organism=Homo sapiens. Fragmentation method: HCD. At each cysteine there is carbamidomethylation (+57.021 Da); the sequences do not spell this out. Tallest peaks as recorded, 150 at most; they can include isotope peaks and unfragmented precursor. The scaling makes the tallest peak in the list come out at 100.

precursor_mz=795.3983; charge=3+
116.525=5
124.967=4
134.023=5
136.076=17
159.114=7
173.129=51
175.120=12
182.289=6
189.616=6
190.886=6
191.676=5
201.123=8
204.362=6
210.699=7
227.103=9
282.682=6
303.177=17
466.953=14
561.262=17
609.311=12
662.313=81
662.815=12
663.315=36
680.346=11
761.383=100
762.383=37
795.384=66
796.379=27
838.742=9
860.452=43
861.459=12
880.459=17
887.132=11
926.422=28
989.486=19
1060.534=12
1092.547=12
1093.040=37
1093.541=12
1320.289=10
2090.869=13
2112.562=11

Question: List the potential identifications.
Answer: {"SLPERPEAPPSYAEVVTEEQR": "99%"}

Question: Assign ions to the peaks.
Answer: imm(Y) = 136.076, a2 = 173.129, y1 = 175.120, b2 = 201.123, internal PE = 227.103, y2 = 303.177, y4 = 561.262, y5 = 662.313, y5 M+1 = 663.315, y6 = 761.383, y6 M+1 = 762.383, y7 = 860.452, y7 M+1 = 861.459, b8 = 880.459, y8 = 989.486, y9 = 1060.534, y19^2 = 1092.547